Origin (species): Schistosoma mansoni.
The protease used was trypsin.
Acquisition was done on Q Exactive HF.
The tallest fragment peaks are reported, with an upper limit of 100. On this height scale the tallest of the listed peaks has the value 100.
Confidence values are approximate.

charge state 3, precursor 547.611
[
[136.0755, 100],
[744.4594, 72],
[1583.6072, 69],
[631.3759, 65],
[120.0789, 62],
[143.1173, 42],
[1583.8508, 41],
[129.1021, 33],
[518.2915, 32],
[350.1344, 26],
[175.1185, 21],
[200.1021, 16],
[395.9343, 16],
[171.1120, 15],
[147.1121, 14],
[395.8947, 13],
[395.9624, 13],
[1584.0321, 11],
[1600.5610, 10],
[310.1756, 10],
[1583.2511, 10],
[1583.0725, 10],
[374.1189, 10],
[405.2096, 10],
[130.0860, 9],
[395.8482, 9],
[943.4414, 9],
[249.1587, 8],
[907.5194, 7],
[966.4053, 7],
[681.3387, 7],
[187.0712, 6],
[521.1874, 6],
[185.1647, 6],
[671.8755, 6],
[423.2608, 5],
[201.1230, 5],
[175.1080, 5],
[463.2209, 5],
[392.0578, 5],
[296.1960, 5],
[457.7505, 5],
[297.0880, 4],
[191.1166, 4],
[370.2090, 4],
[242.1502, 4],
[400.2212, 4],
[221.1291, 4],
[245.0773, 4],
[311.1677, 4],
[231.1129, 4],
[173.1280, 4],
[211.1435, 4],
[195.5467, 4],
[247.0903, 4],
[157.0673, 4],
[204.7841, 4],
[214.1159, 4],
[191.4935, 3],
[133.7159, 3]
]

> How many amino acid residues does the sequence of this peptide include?
It has 14 residues.

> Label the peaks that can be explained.
147.1121 y1, 310.1756 y2, 423.2608 y3, 681.3387 y5, 943.4414 y7, 171.1120 b2, 242.1502 b3, 370.2090 b4, 129.1021 y1-H2O, 130.0860 y1-NH3, 463.2209 y7-H2O 2+, 143.1173 a2, 374.1189 internal DEE, 400.2212 internal AQLS, 521.1874 internal FDEE, 120.0789 immonium F, 136.0755 immonium Y

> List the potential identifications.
{"AVAQLSQFDEELYK": "high"}

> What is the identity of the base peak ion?
m/z: 136.0755 | Ion: immonium Y | Description: the immonium ion of tyrosine

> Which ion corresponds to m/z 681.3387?
Ion: y5. m/z: 681.3387. Corresponds to the last 5 residues (EELYK), charge 1+.

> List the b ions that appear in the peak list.
b2, b3 and b4.

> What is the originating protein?
serine--tRNA ligase (G4VIZ9), residues 237 to 250.